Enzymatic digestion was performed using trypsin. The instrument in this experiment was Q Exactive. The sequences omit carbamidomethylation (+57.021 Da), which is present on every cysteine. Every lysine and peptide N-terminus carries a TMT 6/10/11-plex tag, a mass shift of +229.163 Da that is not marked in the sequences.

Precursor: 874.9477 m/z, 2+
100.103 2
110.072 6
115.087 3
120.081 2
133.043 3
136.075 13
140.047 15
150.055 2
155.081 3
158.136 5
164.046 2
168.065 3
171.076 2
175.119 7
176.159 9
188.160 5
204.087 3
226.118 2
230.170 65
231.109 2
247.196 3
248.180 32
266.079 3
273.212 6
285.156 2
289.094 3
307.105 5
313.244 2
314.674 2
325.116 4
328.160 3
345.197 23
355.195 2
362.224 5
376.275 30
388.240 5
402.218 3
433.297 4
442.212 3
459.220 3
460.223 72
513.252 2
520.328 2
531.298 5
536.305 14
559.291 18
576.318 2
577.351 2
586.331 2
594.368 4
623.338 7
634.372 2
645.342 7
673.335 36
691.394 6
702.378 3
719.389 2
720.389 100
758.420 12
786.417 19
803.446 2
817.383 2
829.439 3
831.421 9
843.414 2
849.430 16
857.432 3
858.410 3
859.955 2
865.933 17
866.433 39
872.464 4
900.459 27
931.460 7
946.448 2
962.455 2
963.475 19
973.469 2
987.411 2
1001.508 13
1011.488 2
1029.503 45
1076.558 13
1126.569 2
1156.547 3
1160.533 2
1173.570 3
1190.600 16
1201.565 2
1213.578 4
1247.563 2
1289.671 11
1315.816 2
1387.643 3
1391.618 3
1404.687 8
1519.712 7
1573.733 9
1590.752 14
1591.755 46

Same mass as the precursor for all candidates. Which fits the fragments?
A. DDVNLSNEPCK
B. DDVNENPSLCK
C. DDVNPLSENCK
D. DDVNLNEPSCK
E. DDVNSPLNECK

D
Matched b and y fragment ions: 14 for A, 12 for B, 13 for C, 19 for D and 13 for E.

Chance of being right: 99%
Matched peaks:
y4: 720.389
b2: 460.223
intact tag: 230.170
b7: 1029.503
parent-NH3++: 866.433
b4: 673.335
y1: 376.275
b6: 900.459
b1: 345.197
y6: 963.475
b5: 786.417
b3: 559.291
parent-H2O++: 865.933
y5: 849.430
y8: 1190.600
y2: 536.305
y7: 1076.558
a7: 1001.508
a5: 758.420
y9: 1289.671
y5-H2O: 831.421
y10: 1404.687
y3: 623.338
y9++: 645.342
a3: 531.298
a6: 872.464
b9: 1213.578
C(cam) immonium: 133.043
y8-NH3: 1173.570
y4-H2O: 702.378
b2-H2O: 442.212
b7-H2O: 1011.488
y6-NH3: 946.448